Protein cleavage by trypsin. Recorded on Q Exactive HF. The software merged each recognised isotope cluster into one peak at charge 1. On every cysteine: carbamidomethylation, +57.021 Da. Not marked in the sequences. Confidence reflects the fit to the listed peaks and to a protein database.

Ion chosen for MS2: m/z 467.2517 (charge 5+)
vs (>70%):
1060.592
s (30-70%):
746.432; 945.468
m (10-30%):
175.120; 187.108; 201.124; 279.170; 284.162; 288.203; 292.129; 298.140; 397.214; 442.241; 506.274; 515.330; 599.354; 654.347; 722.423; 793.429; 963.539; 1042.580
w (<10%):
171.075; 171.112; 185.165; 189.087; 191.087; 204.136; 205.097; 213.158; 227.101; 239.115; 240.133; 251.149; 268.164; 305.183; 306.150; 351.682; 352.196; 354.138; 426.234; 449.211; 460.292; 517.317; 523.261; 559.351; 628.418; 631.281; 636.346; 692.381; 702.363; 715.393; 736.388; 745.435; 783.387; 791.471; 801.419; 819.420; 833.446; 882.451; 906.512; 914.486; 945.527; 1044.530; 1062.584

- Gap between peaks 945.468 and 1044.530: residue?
  The peaks are 99.062 apart, matching valine (V) with residue mass 99.068.

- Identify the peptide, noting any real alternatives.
  SGFVEKPEAVEVPGLTHLHTGK
Confidence: secure

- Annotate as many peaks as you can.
  * 187.11 = y2-NH3+
* 204.14 = y2+
* 268.16 = PGL internal
* 292.13 = b3+
* 298.14 = PEA internal
* 305.18 = y3+
* 352.20 = LTH internal
* 397.21 = y7++
* 426.23 = KPEA internal
* 442.24 = y4+
* 506.27 = PGLTH internal
* 636.35 = y12-NH3++
* 692.38 = y6+
* 793.43 = y7+
* 906.51 = y8+
* 945.47 = b9+
* 945.53 = y9-H2O+
* 963.54 = y9+
* 1042.58 = y10-H2O+
* 1044.53 = b10+
* 1060.59 = y10+

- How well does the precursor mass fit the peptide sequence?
  The calculated m/z is 467.2517, so the error is -0.1 ppm.